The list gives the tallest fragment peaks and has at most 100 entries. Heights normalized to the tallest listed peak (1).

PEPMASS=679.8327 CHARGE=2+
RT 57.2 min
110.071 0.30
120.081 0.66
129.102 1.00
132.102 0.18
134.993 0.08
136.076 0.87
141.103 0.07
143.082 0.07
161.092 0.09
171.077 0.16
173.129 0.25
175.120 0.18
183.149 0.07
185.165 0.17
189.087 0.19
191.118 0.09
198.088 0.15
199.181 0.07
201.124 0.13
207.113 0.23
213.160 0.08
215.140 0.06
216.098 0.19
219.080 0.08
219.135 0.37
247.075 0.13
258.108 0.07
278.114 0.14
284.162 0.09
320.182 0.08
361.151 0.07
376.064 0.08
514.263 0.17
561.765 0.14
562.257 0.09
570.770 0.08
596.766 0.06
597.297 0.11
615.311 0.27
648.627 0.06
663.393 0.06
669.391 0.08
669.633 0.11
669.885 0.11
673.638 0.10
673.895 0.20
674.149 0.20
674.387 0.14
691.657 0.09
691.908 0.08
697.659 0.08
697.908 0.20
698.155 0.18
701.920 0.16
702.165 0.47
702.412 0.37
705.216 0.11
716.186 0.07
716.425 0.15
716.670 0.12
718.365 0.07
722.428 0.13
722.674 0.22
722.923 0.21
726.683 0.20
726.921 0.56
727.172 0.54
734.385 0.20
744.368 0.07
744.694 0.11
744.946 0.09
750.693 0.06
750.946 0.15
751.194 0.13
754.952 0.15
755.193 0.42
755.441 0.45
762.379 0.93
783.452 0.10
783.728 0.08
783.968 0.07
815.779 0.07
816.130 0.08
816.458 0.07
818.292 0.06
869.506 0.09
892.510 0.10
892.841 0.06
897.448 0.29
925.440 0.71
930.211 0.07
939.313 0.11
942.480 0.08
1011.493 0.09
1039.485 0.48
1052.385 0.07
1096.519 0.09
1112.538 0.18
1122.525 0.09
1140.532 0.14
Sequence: RDIETFYNTSI
Match confidence: 85%
Could also be: RDIETFYNTTV (prob. 10%)
The evidence is split between these peptides.
Calculated mass: 1357.6514 Da
Precursor mass error: -0.4 ppm
Share of listed intensity explained: 33%
Cleavages seen: 7 of 10
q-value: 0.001
Fragment matches under the best match: 120.081 imm F | 132.102 y1 | 136.076 imm Y | 201.124 y2-H2O | 219.135 y2 | 320.182 y3 | 514.263 b4 | 561.765 b9-H2O++ | 562.257 b9-NH3++ | 570.770 b9++ | 615.311 b5 | 734.385 a6 | 762.379 b6 | 897.448 a7 | 925.440 b7 | 1011.493 a8 | 1039.485 b8 | 1112.538 a9 | 1122.525 b9-H2O | 1140.532 b9

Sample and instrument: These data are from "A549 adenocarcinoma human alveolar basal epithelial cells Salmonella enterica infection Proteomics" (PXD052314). The study covers Escherichia coli and Homo sapiens. The sample: strain: A549; material: cells. Data were acquired on peptides that had not been treated with a protease. Spectra were acquired by HCD fragmentation; the instrument was Orbitrap Exploris 480.